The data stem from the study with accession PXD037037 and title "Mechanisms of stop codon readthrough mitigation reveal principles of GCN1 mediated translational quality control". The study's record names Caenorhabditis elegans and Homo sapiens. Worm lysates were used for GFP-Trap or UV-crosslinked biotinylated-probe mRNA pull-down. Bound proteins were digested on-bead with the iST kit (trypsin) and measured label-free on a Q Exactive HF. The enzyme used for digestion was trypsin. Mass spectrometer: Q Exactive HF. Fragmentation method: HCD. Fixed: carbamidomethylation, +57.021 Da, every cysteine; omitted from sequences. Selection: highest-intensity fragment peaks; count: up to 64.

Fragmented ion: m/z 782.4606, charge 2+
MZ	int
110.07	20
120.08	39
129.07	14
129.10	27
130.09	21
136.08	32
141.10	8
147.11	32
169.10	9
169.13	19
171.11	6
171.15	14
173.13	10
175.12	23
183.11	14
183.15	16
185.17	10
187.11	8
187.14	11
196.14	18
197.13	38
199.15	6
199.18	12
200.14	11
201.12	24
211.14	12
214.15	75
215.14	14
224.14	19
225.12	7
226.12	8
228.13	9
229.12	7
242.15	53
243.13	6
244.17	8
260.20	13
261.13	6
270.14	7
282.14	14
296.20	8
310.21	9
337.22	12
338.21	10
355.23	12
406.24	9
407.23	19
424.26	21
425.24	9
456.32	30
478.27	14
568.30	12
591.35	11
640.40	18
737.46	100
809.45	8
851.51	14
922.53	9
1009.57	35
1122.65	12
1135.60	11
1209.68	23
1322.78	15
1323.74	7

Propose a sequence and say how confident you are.
#1 QIISISANPPSPVIK, probability 99%

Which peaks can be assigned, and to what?
129.10: y1-H2O; 130.09: y1-NH3; 147.11: y1; 169.13: PV-CO internal; 173.13: IS-CO internal; 183.11: IS-H2O internal; 197.13: PV internal; 201.12: IS internal; 214.15: a2; 224.14: b2-H2O; 225.12: b2-NH3; 242.15: b2; 260.20: y2; 282.14: PPS internal; 310.21: PVI internal; 337.22: b3-H2O; 338.21: b3-NH3; 355.23: b3; 424.26: b4-H2O; 425.24: b4-NH3; 456.32: y4; 478.27: PPSPV internal; 591.35: PPSPVI internal; 640.40: y6; 737.46: y7; 809.45: b8-H2O; 851.51: y8; 922.53: y9; 1009.57: y10; 1122.65: y11; 1209.68: y12; 1322.78: y13

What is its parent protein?
Acyl-CoA synthetase 7 (acs-7, Q17577, Caenorhabditis elegans), residues 143 to 157.

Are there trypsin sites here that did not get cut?
No site was missed.

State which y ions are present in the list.
y1, y2, y4, y6, y7, y8, y9, y10, y11, y12 and y13.

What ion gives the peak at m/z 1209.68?
The peak at m/z 1209.68 is the ion y12, which here means the last 12 residues (SISANPPSPVIK), charge 1+.